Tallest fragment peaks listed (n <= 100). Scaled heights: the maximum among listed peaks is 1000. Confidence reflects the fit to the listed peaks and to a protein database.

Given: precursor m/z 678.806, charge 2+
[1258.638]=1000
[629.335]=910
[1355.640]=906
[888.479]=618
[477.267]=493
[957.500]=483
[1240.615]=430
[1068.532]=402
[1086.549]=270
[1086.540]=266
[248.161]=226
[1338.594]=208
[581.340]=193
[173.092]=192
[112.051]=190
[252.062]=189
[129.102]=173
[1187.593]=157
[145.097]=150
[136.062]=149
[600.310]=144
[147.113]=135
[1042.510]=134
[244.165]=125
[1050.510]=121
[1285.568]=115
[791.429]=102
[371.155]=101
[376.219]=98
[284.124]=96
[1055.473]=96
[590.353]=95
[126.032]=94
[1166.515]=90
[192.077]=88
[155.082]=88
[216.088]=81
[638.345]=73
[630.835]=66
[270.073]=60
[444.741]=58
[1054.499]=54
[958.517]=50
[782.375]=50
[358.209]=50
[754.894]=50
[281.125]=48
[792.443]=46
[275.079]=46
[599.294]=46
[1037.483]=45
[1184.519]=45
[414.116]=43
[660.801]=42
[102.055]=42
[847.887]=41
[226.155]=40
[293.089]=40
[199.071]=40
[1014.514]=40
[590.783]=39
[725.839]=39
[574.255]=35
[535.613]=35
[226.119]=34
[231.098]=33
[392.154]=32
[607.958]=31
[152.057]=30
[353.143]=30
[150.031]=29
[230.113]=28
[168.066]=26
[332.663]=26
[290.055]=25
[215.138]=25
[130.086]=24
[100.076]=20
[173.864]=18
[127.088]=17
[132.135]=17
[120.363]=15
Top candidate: ATES[+79.9663]PNSITQTK, 0.99
PTMs: phosphorylation on S4; Calculated mass: 1355.5970 Da; Intensity explained: 36%; Bond coverage: 10 of 11; Order not fixed by the main ion series: N6-S7
Peak assignments: 888.479 is y8, 477.267 is y4, 957.500 is y9-H3PO4, 1086.540 is y10-H3PO4, 248.161 is y2, 173.092 is b2, 129.102 is y1-H2O, 1187.593 is y11-H3PO4, 145.097 is a2, 147.113 is y1, 1285.568 is y11, 791.429 is y7, 371.155 is b4-H3PO4, 376.219 is y3, 284.124 is b3-H2O, 1055.473 is y9, 590.353 is y5, 1166.515 is y10-H2O, 155.082 is b2-H2O, 444.741 is y8^2+, 782.375 is b8-H3PO4, 358.209 is y3-H2O, 1184.519 is y10, 102.055 is immonium E, 130.086 is y1-NH3

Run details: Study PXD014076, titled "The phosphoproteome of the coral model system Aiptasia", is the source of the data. Sample organism: Exaiptasia diaphana. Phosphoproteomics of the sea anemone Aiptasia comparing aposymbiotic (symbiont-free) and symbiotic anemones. Sample conditions: material: whole anemones; extract: TiO2 phosphopeptide enrichment after high pH fractionation. The digestion used trypsin. Peaks come from MaxQuant's processed lists, in which most multiply charged fragments are given as 1+.